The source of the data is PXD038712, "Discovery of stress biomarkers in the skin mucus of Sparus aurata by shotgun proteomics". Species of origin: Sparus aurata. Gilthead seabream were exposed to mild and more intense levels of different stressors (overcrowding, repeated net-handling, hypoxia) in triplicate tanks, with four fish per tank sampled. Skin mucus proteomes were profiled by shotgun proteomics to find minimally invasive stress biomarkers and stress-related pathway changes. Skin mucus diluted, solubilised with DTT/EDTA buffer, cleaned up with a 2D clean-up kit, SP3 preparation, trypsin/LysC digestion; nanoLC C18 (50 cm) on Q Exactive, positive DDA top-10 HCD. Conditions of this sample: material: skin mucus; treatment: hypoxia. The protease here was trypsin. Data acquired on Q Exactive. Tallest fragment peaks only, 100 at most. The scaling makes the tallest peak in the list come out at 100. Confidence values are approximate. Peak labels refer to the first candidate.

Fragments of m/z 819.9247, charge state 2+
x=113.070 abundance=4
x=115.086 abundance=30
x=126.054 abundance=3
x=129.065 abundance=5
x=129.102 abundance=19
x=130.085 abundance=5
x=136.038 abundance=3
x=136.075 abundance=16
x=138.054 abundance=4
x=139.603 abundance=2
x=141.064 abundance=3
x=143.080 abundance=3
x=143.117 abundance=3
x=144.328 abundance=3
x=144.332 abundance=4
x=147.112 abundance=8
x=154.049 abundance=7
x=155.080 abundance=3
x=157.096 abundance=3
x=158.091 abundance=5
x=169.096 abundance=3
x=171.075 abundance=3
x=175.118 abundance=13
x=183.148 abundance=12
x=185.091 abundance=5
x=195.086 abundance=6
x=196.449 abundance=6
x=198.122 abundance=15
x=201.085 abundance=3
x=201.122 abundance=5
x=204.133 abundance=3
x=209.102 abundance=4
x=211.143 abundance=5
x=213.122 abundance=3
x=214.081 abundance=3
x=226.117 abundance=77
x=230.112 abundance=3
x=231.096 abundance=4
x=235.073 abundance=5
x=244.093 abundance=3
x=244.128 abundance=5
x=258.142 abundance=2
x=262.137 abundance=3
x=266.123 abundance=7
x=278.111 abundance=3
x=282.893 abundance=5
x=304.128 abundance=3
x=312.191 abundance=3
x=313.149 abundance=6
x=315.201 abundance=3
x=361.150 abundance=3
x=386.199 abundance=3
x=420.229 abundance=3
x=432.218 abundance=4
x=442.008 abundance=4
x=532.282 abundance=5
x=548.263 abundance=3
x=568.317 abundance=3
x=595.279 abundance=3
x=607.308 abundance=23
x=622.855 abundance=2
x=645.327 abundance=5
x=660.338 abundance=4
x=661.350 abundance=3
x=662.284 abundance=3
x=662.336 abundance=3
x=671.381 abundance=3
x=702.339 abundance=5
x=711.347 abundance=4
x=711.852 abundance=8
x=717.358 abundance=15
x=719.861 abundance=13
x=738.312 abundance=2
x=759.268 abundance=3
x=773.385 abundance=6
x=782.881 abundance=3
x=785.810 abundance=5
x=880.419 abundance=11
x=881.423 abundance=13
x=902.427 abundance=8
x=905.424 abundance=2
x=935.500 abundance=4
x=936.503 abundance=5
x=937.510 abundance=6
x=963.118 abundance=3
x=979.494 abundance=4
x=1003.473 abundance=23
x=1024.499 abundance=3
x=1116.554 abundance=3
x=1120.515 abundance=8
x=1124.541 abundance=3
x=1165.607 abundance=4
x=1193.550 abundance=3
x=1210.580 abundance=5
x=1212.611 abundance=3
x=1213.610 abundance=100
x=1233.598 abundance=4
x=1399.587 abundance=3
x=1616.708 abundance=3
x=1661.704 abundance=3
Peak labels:
y1 +R: 175.118
y3 +QE: 432.218
y5 +NV: 645.327
y6 +Q: 773.385
y7 +E: 902.427
y8 +T: 1003.473
y9 +I: 1116.554
y10 +P: 1213.610
y10(2+): 607.308
y12(2+) +PQ: 719.861
b2 +IS: 201.122
y1-NH3: 158.091
y11-H2O(2+): 662.336
y12-NH3(2+): 711.347
internal PIT: 312.191
internal SPQ: 313.149
Likeliest peptide: ISPQPITEQNVQER
Confidence in the match: 0.99
PTMs: none
Molecular formula: C69H115N21O25
Monoisotopic mass: 1637.8373 Da
Backbone bonds with an ion: 9 of 13
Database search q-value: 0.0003
Taxon: Sparus aurata
Neutral mass: 1637.835 Da
Stretches of unproven order: I1-S2, P3-Q4, N10-V11, Q12-E13